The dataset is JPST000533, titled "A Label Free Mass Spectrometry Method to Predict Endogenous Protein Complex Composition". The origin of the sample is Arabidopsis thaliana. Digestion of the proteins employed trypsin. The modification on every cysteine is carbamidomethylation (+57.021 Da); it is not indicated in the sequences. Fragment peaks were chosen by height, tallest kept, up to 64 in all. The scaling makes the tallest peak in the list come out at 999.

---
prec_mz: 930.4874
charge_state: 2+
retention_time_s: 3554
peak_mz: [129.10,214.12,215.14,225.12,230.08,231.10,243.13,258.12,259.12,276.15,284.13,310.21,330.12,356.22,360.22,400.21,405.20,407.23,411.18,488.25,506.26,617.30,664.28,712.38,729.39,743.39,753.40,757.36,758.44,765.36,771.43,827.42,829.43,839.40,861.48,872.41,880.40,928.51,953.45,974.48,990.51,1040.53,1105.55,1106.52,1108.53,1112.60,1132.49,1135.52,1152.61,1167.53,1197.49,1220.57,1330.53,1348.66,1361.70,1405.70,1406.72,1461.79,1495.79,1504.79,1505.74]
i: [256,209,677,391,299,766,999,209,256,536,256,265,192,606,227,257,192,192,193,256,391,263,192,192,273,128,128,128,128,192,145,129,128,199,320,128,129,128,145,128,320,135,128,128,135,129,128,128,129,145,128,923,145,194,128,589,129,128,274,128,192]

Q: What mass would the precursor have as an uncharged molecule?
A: Applying (m/z − 1.00728) × 2 yields 1858.960 Da.

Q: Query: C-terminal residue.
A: Residue: arginine (R).

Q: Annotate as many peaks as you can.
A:
m/z 506.26: y4
m/z 861.48: y7 +LLE
m/z 990.51: y8 +E
m/z 1105.55: y9 +D
m/z 1220.57: y10 +D
m/z 1348.66: y11 +K
m/z 1405.70: y12 +G
m/z 243.13: b2 +EL
m/z 356.22: b3 +L
m/z 1112.60: b10
m/z 488.25: y4-H2O
m/z 225.12: b2-H2O
m/z 215.14: a2

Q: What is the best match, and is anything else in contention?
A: ELLVGKDDELLETETR
Certainty: 99%

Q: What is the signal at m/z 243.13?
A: m/z 243.13 = b2; the first 2 residues (EL), charge 1+.

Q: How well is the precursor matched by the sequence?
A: The error is +4.2 ppm, given a calculated m/z of 930.4835.

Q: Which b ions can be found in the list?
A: b2, b3 and b10.

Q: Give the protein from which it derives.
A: Uncharacterized protein At2g37660, chloroplastic (At2g37660, O80934), residues 258 to 273 (other genes whose proteins hold it: 3).